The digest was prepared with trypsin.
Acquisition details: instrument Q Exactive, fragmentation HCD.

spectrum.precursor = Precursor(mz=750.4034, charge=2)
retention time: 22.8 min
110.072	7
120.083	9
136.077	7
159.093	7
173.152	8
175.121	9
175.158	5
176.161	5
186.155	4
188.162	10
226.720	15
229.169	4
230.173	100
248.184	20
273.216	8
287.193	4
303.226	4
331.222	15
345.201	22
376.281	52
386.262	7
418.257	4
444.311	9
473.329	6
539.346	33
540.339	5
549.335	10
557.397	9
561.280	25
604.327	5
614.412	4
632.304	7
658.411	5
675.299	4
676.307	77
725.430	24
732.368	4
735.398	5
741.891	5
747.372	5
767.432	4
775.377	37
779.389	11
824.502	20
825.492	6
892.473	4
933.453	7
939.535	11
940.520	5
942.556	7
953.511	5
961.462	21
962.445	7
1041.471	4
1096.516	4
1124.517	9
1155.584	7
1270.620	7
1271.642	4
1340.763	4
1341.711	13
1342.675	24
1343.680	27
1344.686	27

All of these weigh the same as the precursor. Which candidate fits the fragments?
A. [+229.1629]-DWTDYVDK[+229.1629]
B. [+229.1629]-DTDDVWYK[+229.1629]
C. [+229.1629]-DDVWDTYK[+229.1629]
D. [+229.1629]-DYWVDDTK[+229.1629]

The peptide is [+229.1629]-DTDDVWYK[+229.1629] (B).

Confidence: confident
Annotated peaks: immonium Y 136.077 | immonium W 159.093 | intact tag 230.173 | b(1) 345.201 | y(1) 376.281 | a(2) 418.257 | y(2) 539.346 | b(3) 561.280 | b(4) 676.307 | y(3) 725.430 | prec-NH3^2 741.891 | a(5) 747.372 | b(5) 775.377 | y(4) 824.502 | y(4)+i 825.492 | a(6) 933.453 | y(5) 939.535 | b(6) 961.462 | a(7) 1096.516 | b(7) 1124.517